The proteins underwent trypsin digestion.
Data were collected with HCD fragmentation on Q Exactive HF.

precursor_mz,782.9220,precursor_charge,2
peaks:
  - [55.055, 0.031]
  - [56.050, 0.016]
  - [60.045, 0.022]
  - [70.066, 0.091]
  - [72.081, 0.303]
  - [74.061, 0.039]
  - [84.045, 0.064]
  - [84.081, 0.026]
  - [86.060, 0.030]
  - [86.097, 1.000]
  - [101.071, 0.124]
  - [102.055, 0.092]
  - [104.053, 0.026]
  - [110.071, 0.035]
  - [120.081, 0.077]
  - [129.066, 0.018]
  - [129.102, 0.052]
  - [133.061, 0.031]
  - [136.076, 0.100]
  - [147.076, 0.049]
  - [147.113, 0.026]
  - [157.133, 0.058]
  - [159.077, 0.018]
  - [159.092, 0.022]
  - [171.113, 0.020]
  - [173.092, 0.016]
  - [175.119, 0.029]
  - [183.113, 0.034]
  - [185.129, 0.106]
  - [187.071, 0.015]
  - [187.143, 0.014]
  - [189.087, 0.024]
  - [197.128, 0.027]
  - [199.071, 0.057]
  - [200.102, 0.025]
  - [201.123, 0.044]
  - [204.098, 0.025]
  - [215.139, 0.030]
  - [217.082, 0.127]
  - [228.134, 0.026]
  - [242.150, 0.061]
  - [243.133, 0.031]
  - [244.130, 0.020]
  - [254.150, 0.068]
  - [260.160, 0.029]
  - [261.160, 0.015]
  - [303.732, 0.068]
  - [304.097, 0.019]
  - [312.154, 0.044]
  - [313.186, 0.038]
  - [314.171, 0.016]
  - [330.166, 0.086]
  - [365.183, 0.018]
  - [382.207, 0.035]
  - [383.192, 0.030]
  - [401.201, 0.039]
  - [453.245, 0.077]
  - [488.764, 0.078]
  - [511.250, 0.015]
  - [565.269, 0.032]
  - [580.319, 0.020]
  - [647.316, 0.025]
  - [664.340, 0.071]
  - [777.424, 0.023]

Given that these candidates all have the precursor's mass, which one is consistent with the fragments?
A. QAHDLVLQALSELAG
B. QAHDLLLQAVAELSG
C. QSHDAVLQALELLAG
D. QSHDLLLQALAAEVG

A
Matched ions (b and y): 8 for A, 2 for B, 2 for C and 0 for D.

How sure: 99%
Fragment matches:
  86.097 Imm-L/I
  72.081 Imm-V
  217.082 internal SE
  101.071 a1
  185.129 internal AL
  102.055 Imm-E
  330.166 internal LSE
  488.764 b9^2
  453.245 b8^2
  664.340 b6
  84.045 Imm-E-H2O
  242.150 y3-H2O
  157.133 internal AL-CO
  199.071 internal SE-H2O
  147.076 y2
  312.154 internal LSE-H2O
  201.123 internal LS
  401.201 internal ALSE
  313.186 internal LQA
  110.071 Imm-H
  183.113 internal LS-H2O
  565.269 b5
  243.133 internal EL
  215.139 internal EL-CO
  260.160 y3
  200.102 b2
  647.316 b6-NH3
  189.087 internal SE-CO
  777.424 b7
  60.045 Imm-S
  129.066 y2-H2O
  314.171 internal ELA